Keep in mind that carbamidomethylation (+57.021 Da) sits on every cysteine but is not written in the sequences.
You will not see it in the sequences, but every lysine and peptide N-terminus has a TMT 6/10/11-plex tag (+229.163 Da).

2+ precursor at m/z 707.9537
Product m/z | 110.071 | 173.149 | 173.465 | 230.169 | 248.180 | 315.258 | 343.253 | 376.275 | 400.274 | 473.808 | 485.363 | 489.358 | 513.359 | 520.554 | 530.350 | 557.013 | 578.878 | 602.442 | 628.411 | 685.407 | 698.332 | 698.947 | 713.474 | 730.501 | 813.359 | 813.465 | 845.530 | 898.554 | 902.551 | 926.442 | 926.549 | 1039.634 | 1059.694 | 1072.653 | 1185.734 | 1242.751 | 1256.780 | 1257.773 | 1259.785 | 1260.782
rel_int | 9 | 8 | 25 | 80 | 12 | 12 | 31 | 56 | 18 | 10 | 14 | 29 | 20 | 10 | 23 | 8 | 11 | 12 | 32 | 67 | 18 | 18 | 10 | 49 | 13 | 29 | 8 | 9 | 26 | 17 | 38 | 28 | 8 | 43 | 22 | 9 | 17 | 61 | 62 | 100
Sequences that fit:
  LGLGDQIIK 99%
Mods: only the fixed ones
Formula: C59[13C]8H117N13[15N]2O17
Share of listed intensity explained: 56%
Bonds covered: 8 of 8
Protein match: Cyclin-dependent kinase 1 (CTHT_0041820, G0SAC8)
Protein positions: 118-126
Protein's organism: Chaetomium thermophilum
Observed mass: 1413.893 Da
Stretches of unproven order: none
Fragment annotation: y1+ 376.28; y2+ 489.36; y3+ 602.44; y4+ 730.50; y5+ 845.53; y6+ 902.55; y8+ 1072.65; b1+ 343.25; b2+ 400.27; b3+ 513.36; b5+ 685.41; b6+ 813.47; b7+ 926.55; b8+ 1039.63; y4-NH3+ 713.47; a1+ 315.26; a3+ 485.36; a7+ 898.55; precursor-H2O++ 698.95; cleaved tag 230.17

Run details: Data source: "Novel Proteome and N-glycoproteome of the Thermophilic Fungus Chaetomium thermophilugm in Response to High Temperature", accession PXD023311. The analysed material came from Thermochaetoides thermophila. The proteins had been digested by trypsin. The spectra come from Q Exactive Plus, and fragmentation was by HCD.